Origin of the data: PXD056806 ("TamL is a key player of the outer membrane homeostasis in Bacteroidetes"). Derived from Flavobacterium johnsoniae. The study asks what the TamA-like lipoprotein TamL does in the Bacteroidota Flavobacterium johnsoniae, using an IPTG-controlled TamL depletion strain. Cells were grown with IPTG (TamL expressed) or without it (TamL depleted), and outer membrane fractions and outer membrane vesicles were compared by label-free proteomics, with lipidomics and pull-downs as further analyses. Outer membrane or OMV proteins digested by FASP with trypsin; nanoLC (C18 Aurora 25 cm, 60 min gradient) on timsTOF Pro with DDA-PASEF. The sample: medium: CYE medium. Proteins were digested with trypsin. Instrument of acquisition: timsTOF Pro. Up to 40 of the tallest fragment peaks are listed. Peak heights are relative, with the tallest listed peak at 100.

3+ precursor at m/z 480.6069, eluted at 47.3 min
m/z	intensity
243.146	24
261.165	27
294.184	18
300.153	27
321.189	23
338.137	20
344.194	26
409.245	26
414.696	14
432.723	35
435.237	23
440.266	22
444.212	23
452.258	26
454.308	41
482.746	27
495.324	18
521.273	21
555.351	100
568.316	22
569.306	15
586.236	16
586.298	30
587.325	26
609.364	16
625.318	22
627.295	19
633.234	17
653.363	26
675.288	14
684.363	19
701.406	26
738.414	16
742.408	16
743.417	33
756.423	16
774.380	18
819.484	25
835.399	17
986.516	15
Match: NKLTELGETPIPK
Est. probability: 90%
Could also be: none close
Molecular formula: C64H110N16O21
Theoretical neutral mass: 1438.8031 Da
Explained intensity: 30%
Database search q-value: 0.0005
Protein: S-adenosylmethionine:tRNA ribosyltransferase-isomerase (queA, A5FMM5)
Residues: 146-158
Neutral mass: 1438.799 Da
Order not fixed by the main ion series: N1-K2, L3-G7, P10-K13
Explained peaks: y5 at 555.351 | y4 at 454.308 | int. ELG at 300.153 | int. TPIP at 409.245 | b2 at 243.146 | b5-H2O at 568.316 | b7 at 756.423 | b7-H2O at 738.414 | b9 at 986.516